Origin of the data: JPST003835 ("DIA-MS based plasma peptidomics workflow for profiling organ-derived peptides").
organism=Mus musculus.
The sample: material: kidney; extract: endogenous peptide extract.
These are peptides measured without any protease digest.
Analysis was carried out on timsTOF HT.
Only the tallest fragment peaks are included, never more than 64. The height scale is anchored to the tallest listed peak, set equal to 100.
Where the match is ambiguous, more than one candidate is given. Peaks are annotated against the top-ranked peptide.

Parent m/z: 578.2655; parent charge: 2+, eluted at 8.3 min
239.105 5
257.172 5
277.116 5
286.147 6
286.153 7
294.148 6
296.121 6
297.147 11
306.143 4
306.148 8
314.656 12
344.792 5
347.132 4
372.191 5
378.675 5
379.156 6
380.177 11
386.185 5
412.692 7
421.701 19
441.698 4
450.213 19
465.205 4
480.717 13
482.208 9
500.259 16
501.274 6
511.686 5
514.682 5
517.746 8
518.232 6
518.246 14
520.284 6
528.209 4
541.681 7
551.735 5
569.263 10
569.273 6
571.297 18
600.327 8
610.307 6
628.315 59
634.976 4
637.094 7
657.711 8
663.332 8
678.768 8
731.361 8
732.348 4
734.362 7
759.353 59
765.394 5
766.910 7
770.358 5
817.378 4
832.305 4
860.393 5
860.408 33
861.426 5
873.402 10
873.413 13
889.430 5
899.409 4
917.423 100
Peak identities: 239.105 is y2+ | 296.121 is y3+ | 528.209 is y5+ | 500.259 is b5+ | 571.297 is b6+ | 286.153 is b6++ | 628.315 is b7+ | 314.656 is b7++ | 759.353 is b8+ | 380.177 is b8++ | 860.408 is b9+ | 917.423 is b10+ | 379.156 is y4-H2O+ | 610.307 is b7-H2O+ | 306.148 is b7-NH3++ | 421.701 is b9-H2O++ | 899.409 is b10-H2O+ | 450.213 is b10-H2O++ | 257.172 is a3+ | 731.361 is a8+ | 889.430 is a10+ | 569.263 is prec-H2O++
Rank 1: RGASQAGMTGYG
Posterior probability: 99%
Elemental formula: C46H74N16O17S
Theoretical neutral mass: 1154.5139 Da
Precursor mass error: +2.2 ppm
Intensity explained: 60%
Bonds covered: 6 of 11
Neutral mass: 1154.516 Da
Order not fixed by the main ion series: R1-Q5, Y11-G12